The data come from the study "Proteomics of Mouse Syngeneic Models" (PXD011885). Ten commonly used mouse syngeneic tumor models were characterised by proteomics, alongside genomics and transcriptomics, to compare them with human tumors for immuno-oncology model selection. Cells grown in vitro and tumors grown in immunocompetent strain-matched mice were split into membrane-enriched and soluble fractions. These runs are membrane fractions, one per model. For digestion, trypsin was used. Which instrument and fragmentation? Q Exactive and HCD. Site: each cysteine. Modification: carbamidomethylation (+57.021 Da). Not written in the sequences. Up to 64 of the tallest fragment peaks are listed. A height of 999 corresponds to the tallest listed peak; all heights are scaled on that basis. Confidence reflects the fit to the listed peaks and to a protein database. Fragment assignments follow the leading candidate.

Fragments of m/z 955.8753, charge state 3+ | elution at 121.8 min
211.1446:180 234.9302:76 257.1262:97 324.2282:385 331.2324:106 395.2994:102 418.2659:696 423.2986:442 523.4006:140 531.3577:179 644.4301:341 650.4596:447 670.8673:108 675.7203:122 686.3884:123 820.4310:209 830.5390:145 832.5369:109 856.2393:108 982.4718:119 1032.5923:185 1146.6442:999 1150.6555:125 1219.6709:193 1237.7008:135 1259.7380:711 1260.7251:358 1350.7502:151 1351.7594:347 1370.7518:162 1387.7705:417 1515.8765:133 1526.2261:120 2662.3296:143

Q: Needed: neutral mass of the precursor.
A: With 1.00728 as the proton mass, (m/z − 1.00728) × 3 = 2864.604 Da.

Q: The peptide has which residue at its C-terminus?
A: K = lysine.

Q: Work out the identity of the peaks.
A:
m/z 331.2324: y3 +ALK
m/z 418.2659: y4 +S
m/z 531.3577: y5 +I
m/z 644.4301: y6 +I
m/z 830.5390: y8 +SV
m/z 1032.5923: y10 +DS
m/z 1146.6442: y11 +N
m/z 1259.7380: y12 +L
m/z 1387.7705: y13 +Q
m/z 650.4596: b6
m/z 1150.6555: b11
m/z 1237.7008: b12 +S
m/z 1350.7502: b13 +L
m/z 1370.7518: y13-NH3
m/z 211.1446: b2-NH3
m/z 832.5369: b8-NH3
m/z 1219.6709: b12-H2O
m/z 1351.7594: b26-NH3^2+
m/z 257.1262: internal QQ
m/z 324.2282: internal PIL
m/z 423.2986: internal VPIL

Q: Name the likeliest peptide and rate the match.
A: KVPILVAQEGDSLQQLNDSSVIISALK (99%)

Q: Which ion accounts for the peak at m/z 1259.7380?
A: m/z 1259.7380 is identified as y12, representing the last 12 residues (LNDSSVIISALK), charge 1+.